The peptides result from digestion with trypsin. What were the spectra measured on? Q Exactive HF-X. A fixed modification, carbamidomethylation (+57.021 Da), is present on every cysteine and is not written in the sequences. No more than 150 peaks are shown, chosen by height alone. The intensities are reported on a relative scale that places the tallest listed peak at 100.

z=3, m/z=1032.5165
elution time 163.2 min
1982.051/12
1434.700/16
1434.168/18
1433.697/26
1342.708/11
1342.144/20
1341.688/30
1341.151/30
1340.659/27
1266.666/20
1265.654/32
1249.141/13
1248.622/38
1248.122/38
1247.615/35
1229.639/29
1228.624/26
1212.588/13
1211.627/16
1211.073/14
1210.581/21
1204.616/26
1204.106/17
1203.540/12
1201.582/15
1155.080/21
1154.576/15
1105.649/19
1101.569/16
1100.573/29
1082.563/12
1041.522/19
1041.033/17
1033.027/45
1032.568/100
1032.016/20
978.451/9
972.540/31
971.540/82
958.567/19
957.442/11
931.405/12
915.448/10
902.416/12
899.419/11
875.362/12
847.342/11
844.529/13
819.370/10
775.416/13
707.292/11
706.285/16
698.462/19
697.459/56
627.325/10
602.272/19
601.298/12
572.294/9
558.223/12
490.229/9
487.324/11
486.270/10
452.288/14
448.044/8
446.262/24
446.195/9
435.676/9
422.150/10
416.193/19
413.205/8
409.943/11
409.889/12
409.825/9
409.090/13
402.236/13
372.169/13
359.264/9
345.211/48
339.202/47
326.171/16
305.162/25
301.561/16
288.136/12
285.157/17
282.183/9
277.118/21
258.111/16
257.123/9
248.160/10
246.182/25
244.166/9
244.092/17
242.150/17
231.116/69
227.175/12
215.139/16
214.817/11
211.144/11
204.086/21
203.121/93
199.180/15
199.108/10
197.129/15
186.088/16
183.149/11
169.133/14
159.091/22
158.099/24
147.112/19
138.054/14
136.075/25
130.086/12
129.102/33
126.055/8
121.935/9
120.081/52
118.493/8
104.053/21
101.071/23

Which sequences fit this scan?
MVGQWSVLDDRGQNMICFNFPLQIVK
Confidence in the match: confident

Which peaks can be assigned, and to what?
101.071: immonium Q, 104.053: immonium M, 120.081: immonium F, 129.102: y1-H2O, 130.086: y1-NH3, 147.112: y1, 159.091: immonium W, 203.121: a2, 231.116: b2, 244.166: y4++, 246.182: y2, 285.157: int VGQ, 288.136: b3, 339.202: int PLQ, 359.264: y3, 416.193: b4, 422.150: int CFN, 452.288: int PLQI, 486.270: int WSVL, 487.324: y4, 602.272: b5, 697.459: y6, 698.462: y6 iso1, 844.529: y7, 958.567: y8, 1105.649: y9, 1154.576: y19++, 1155.080: y19++ iso1, 1204.106: y20++, 1204.616: y20++ iso1, 1247.615: y21++, 1248.122: y21++ iso1, 1248.622: y21++ iso2, 1265.654: y10, 1266.666: y10 iso1, 1340.659: y22++, 1341.151: y22++ iso1

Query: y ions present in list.
y1, y2, y3, y4, y6, y7, y8, y9, y10, y19, y20, y21 and y22.

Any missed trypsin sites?
Total missed: 1 (after R11).

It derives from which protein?
MD-2-related lipid-recognition domain-containing protein (DPMN_094775, A0A9D4R355, Dreissena polymorpha), residues 123 to 148.